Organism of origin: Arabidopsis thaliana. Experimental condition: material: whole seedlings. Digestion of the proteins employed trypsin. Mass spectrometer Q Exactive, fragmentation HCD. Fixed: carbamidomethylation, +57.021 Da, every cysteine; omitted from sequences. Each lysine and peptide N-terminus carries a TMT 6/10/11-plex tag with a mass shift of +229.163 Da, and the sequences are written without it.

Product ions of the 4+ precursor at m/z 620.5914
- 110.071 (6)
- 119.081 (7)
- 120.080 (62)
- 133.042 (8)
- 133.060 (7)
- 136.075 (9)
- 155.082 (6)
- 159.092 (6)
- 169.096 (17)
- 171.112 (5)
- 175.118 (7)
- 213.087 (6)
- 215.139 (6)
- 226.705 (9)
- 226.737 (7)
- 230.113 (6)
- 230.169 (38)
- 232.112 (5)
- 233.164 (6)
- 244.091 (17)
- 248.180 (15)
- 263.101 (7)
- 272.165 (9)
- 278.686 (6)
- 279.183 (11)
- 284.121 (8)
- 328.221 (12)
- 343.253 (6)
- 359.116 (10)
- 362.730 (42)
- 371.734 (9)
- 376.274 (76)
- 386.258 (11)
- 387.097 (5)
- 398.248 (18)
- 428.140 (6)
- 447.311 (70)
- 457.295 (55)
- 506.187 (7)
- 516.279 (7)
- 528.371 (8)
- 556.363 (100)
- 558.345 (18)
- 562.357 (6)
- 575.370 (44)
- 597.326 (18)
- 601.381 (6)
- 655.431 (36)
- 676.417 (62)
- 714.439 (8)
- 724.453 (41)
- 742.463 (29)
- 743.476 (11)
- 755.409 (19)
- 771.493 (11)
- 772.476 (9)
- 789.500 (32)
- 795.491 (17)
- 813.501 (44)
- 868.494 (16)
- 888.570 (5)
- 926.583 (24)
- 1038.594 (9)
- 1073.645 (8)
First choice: GVAVVSALFDQDCVLTQAK [secure]
Precursor error: -7.8 ppm
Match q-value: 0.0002
Residues whose order the peaks leave open: G1-V2, D10-C13
Identified fragments: imm F (120.080), imm C(cam) (133.042), internal VA (171.112), internal LT (215.139), internal TQ (230.113), tag ion (230.169), internal DQ (244.091), internal FD (263.101), internal DQD (359.116), y1 (376.274), b2 (386.258), y2 (447.311), b3 (457.295), internal FDQD (506.187), a4 (528.371), b4 (556.363), y3-NH3 (558.345), y3 (575.370), b5 (655.431), y4 (676.417), b6-H2O (724.453), b6 (742.463), b6 M+1 (743.476), y5-H2O (771.493), y5-NH3 (772.476), y5 (789.500), b7-H2O (795.491), b7 (813.501), y6 (888.570), b8 (926.583), b9 (1073.645)